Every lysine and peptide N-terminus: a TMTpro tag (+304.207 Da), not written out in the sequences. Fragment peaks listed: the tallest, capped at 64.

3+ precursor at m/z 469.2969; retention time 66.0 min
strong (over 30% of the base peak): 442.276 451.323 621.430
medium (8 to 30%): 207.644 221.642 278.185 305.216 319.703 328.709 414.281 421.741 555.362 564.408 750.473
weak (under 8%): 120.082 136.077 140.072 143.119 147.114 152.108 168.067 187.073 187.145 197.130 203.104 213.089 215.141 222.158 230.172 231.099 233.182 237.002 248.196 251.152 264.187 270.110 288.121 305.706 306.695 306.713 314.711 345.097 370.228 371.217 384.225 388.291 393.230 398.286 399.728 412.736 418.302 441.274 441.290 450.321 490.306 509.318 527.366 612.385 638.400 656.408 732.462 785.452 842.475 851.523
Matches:
1. HLTEGLK [99%]
Backbone bonds with an ion: 6 of 6 | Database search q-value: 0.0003 | Protein: Superkiller complex protein 3 (Skic3, F8VPK0) | Protein positions: 294-300 | Species: Mus musculus | Neutral mass: 1404.869 Da
Peaks accounted for: y1 +K (451.323) | y2 +L (564.408) | y3 +G (621.430) | y4 +E (750.473) | y5 +T (851.523) | b1 +H (442.276) | b1^2 (221.642) | b2 +L (555.362) | b2^2 (278.185) | b3 +T (656.408) | b3^2 (328.709) | b4 +E (785.452) | b4^2 (393.230) | b5 +G (842.475) | b5^2 (421.741) | y4-18 (732.462) | b3-18 (638.400) | b3-18^2 (319.703) | b4-18^2 (384.225) | b5-18^2 (412.736) | a1 (414.281) | a2 (527.366) | int. EG (187.073) | int. LT-28 (187.145) | int. LT-18 (197.130) | int. TE-28 (203.104) | int. TE-18 (213.089) | int. LT (215.141) | int. TE (231.099) | int. TEG-18 (270.110) | int. TEG (288.121) | whole tag (305.216)

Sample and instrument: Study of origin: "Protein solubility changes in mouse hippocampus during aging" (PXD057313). This sample is of Mus musculus origin. Conditions of this sample: run type: fraction series; material: hippocampus; fraction: 1. Cleavage enzyme: trypsin. Fragmentation by HCD; spectra measured on Orbitrap Exploris 480.